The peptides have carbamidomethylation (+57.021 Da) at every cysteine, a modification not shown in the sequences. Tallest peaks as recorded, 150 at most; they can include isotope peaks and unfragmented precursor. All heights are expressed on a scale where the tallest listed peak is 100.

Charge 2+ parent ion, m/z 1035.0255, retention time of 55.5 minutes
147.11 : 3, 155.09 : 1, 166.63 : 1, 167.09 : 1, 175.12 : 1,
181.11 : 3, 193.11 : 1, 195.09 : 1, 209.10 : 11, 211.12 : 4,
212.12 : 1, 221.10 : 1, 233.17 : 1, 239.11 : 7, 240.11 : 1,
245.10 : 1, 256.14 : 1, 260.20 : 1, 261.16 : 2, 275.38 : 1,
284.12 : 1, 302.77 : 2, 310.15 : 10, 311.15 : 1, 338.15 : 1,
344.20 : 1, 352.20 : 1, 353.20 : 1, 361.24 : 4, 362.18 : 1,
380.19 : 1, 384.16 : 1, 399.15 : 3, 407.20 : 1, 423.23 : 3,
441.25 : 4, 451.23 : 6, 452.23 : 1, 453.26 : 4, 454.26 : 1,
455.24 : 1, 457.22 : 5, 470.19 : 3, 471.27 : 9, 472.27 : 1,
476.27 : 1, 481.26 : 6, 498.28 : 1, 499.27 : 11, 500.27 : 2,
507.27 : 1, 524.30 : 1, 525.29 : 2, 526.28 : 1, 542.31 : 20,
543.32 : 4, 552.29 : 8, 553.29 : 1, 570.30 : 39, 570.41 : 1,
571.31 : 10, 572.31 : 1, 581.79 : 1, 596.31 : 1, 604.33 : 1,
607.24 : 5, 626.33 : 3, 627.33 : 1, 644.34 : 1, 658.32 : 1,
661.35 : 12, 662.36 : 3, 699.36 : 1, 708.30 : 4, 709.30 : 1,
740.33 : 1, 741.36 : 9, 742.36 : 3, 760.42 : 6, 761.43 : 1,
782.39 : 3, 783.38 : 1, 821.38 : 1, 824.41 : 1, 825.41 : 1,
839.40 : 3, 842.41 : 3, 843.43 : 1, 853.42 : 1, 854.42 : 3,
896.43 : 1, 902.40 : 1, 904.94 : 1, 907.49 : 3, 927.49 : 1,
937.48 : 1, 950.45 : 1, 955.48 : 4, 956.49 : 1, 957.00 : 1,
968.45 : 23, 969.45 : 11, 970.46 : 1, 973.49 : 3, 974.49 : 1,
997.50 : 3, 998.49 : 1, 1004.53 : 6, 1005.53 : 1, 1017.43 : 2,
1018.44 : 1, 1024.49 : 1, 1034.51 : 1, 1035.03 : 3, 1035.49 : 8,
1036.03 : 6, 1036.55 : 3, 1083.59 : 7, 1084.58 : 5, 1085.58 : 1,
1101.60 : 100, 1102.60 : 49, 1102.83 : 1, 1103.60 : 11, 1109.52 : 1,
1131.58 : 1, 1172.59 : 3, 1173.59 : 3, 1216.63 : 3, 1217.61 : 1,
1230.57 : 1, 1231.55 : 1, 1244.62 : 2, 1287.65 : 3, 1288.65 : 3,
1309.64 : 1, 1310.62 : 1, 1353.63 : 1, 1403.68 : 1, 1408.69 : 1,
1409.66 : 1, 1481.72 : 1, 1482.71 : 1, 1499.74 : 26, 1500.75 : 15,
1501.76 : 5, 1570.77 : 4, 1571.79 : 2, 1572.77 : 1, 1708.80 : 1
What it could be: {"FLTHAPDADPPFVGQDTLK": "firm, 99%"}
PTMs: none | Molecular formula: C95H141N23O29 | Monoisotopic mass: 2068.0266 Da | Precursor error: +4.8 ppm | Intensity explained: 79% | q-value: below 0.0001 | Organism: Drosophila melanogaster | Measured neutral mass: 2068.036 Da | Order taken from the database: F1-L2, P6-D7
Peak labels: 1101.60 y10 | 1102.60 y10 13C | 570.30 b5 | 1499.74 y14 | 968.45 b9 | 542.31 a5 | 1500.75 y14 13C | 661.35 y6 | 209.10 int. HA | 499.27 b4 | 1103.60 y10 13C2 | 969.45 b9 13C | 310.15 int. THA | 571.31 b5 13C | 471.27 a4 | 741.36 y14-H2O++ | 552.29 b5-H2O | 1083.59 y10-H2O | 239.11 int. TH | 481.26 b4-H2O | 1004.53 y9 | 760.42 y7 | 1501.76 y14 13C2 | 543.32 a5 13C | 1570.77 y15 | 211.12 int. TH-CO | 441.25 int. PPFV | 361.24 y3 | 1287.65 y12 | 854.42 y16++ | 399.15 int. PDAD | 181.11 int. HA-CO | 423.23 int. LTHA | 907.49 y8 | 662.36 y6 13C | 1035.03 prec++ | 1216.63 y11 | 1288.65 y12 13C | 782.39 b7 | 626.33 int. PPFVGQ | 147.11 y1 | 500.27 b4 13C | 261.16 b2 | 853.42 b8 | 476.27 y4 | 233.17 a2 | 1408.69 b13 | 260.20 y2 | 970.46 b9 13C2 | 407.20 int. THAP | 553.29 b5-H2O 13C | 1482.71 y14-NH3 | 472.27 a4 13C | 572.31 b5 13C2 | 761.43 y7 13C | 1481.72 y14-H2O | 950.45 b9-H2O | 1708.80 b16 | 581.79 b11++ | 604.33 y5 | 311.15 int. THA 13C | 1005.53 y9 13C | 644.34 y12++ | 344.20 b3-H2O | 1309.64 b12 | 284.12 int. APD | 896.43 b17-H2O++ | 627.33 int. PPFVGQ 13C | 904.94 y17++ | 221.10 int. TH-H2O | 498.28 int. PPFVG | 352.20 int. LTH

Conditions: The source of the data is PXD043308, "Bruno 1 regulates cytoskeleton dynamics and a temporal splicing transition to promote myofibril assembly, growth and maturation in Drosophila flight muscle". Sampled organism(s): Drosophila melanogaster. The sample: material: flight muscle. Proteolysis: trypsin. Peptides were fragmented with HCD and the spectra were recorded on Q Exactive HF.